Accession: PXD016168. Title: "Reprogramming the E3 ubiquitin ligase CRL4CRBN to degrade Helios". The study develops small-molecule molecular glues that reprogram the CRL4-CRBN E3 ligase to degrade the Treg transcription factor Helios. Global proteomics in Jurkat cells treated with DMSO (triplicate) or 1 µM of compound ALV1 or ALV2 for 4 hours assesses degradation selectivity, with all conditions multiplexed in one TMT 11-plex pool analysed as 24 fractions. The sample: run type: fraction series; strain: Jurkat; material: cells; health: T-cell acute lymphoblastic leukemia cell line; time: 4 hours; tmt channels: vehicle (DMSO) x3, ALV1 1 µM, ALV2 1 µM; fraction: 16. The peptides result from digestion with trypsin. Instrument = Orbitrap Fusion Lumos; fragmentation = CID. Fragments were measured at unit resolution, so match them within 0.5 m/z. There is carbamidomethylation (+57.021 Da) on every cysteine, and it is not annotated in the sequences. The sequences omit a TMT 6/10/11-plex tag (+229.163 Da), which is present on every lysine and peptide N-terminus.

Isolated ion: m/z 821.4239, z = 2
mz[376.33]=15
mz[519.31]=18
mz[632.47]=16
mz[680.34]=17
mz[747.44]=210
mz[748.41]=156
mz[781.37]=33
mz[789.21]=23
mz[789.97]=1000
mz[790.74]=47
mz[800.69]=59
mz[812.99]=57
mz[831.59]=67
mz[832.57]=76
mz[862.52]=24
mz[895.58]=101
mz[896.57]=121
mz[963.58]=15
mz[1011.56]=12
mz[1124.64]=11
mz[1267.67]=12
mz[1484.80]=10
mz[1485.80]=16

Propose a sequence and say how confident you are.
CEIDPM(+15.99)FQK (near certain)

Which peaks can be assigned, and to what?
y1 +K at 376.33, y5 at 895.58, b2 +CE at 519.31, b3 +I at 632.47, b4 +D at 747.44, y4-NH3 at 781.37

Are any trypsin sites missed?
Count: 0.

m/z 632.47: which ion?
The peak at m/z 632.47 is b3: the first 3 residues (CEI), charge 1+.

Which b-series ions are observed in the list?
b2, b3 and b4.

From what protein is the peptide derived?
Condensin complex subunit 2 (NCAPH, Q15003), residues 239 to 247.